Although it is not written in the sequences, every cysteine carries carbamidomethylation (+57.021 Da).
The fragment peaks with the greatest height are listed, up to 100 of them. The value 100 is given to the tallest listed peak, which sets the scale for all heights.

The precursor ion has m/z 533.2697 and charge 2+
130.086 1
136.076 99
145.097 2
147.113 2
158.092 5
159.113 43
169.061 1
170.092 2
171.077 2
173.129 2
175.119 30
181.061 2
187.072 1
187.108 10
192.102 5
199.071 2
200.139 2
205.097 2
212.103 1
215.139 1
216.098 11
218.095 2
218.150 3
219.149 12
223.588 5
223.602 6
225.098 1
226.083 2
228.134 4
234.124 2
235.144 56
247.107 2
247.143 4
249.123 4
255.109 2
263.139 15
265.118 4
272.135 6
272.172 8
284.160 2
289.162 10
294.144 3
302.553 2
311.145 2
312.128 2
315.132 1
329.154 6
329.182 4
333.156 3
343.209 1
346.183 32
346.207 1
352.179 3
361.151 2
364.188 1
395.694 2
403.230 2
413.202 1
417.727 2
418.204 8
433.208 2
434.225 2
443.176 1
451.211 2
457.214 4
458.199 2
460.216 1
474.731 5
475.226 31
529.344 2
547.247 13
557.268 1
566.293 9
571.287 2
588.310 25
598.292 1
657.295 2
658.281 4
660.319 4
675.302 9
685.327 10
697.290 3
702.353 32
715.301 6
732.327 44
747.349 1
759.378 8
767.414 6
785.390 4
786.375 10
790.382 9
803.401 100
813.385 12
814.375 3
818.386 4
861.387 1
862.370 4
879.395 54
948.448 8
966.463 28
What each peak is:
y_1	175.12
y_2	289.16
y_3	346.18
y_4	475.23
y_5	588.31
y_6	702.35
y_7	803.40
y_8	966.46
b_2	263.14
b_3	364.19
y_1-NH3	158.09
y_2-NH3	272.14
y_3-NH3	329.15
y_4-H2O	457.21
y_4-NH3	458.20
y_5-NH3	571.29
y_6-NH3	685.33
y_7-H2O	785.39
y_7-NH3	786.38
y_8-H2O	948.45
y_8-H2O²⁺	474.73
b_4-H2O	460.22
a_2	235.14
int. EG-H2O	169.06
int. EG	187.07
int. NL-CO	200.14
int. TN	216.10
int. NL	228.13
int. YT-H2O	247.11
int. YT	265.12
int. TNL	329.18
immonium Y	136.08
Best candidate: VYTNLEGNR
Assignment confidence: 0.99
Molecular formula: C45H72N14O16
Monoisotopic mass: 1064.5251 Da
Intensity explained: 60%
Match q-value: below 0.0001
Protein match: Terpene cyclase/mutase family member (KK1_023897, A0A151TKI0)
Location: 666-674
Taxon: Cajanus cajan
Precursor neutral mass: 1064.525 Da

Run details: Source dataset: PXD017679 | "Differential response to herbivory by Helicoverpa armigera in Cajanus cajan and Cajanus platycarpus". Source species: Cajanus cajan. Leaf protein extraction, FASP digestion with trypsin, C18 stage-tip cleanup, LC-MS/MS on Q Exactive HF. Sample conditions: material: leaf. Proteins were subjected to digestion with trypsin. The spectra were recorded on Q Exactive HF.